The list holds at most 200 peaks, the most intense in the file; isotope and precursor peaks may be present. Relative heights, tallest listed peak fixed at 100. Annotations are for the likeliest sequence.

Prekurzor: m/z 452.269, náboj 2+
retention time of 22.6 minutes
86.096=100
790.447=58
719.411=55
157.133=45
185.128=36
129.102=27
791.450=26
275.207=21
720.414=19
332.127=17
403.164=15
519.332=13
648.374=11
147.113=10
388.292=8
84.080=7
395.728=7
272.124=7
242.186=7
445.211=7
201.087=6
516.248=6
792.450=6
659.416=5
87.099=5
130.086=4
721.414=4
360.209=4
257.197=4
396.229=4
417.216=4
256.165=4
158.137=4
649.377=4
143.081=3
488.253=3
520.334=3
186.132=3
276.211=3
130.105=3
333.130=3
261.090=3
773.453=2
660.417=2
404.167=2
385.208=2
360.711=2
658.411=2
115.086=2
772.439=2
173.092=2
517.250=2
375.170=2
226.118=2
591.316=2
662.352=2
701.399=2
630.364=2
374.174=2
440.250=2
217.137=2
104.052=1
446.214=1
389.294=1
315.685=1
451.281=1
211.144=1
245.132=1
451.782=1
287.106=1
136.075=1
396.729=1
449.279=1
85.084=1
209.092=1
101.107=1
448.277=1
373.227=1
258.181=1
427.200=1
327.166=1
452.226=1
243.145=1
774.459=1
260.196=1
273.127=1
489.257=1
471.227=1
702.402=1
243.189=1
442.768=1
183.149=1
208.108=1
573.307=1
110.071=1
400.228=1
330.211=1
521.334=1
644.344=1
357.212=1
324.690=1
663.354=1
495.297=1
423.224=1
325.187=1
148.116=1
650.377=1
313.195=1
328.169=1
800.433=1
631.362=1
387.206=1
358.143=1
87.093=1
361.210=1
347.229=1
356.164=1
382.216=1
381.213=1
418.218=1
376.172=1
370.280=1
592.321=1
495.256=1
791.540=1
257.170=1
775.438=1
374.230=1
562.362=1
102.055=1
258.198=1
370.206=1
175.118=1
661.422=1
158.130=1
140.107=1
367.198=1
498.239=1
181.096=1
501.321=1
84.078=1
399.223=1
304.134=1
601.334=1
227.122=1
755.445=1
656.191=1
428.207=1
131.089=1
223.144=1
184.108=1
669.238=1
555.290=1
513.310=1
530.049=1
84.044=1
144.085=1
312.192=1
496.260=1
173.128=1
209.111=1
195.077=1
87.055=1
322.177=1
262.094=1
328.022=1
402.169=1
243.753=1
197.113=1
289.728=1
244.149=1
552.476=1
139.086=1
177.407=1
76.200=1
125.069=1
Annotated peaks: y(1) +K (147.113), y(2) +K (275.207), y(3) +I (388.292), y(4) +M (519.332), y(5) +E (648.374), y(5)^2 (324.690), y(6) +A (719.411), y(6)^2 (360.209), y(7) +A (790.447), y(7)^2 (395.728), b(2) +IA (185.128), b(3) +A (256.165), b(4) +E (385.208), b(5) +M (516.248), y(1)-H2O (129.102), y(1)-NH3 (130.086), y(2)-H2O (257.197), y(2)-NH3 (258.181), y(3)-H2O (370.280), y(4)-H2O (501.321), y(5)-H2O (630.364), y(5)-H2O^2 (315.685), y(6)-H2O (701.399), y(7)-H2O (772.439), b(4)-H2O (367.198), b(5)-H2O (498.239), a(2) (157.133), a(4) (357.212), a(5) (488.253), int AA-CO (115.086), int AA (143.081), int AE-CO (173.092), int AE (201.087), int MI-CO (217.137), int IK (242.186), int MI (245.132), int EM (261.090), int AAE (272.124), int AEM (332.127), int EMI-H2O (356.164), int MIK (373.227), int EMI (374.174), int AAEM (403.164), int AEMI (445.211), imm. E-H2O (84.044), imm. K-NH3 (84.080), imm. L/I (86.096), imm. K (101.107), imm. E (102.055), imm. M (104.052), imm. K-NH3 M+1 (85.084), imm. L/I M+1 (87.099), y(1)-H2O M+1 (130.105), y(1)-NH3 M+1 (131.089), int AA M+1 (144.085), y(1) M+1 (148.116), a(2) M+1 (158.137), b(2) M+1 (186.132), int IK M+1 (243.189), b(3) M+1 (257.170), y(2)-H2O M+1 (258.198), int EM M+1 (262.094), int AAE M+1 (273.127), y(2) M+1 (276.211), int AEM M+1 (333.130), y(6)^2 M+1 (360.711), y(6)^2 M+2 (361.210), int MIK M+1 (374.230), y(3) M+1 (389.294), y(7)^2 M+1 (396.229), y(7)^2 M+2 (396.729), int AAEM M+1 (404.167), int AEMI M+1 (446.214), a(5) M+1 (489.257), b(5) M+1 (517.250), y(4) M+1 (520.334), y(4) M+2 (521.334), y(5)-H2O M+1 (631.362), y(5) M+1 (649.377), y(5) M+2 (650.377), y(6)-H2O M+1 (702.402), y(6) M+1 (720.414), y(6) M+2 (721.414), y(7) M+1 (791.450), y(7) M+2 (792.450)
Match: IAAEMIKK, 99%
Mods: none; Formula: C40H74N10O11S; Calculated mass: 902.5259 Da; Share of listed intensity explained: 90%; Cleavages seen: 7 of 7; Precursor neutral mass: 902.523 Da

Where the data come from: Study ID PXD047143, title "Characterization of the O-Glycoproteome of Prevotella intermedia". The sample material stems from Prevotella intermedia ATCC 25611 = DSM 20706. Conditions of this sample: strain: ATCC 25611. Digestion enzyme: trypsin. The experiment used Orbitrap Fusion Lumos as its mass spectrometer.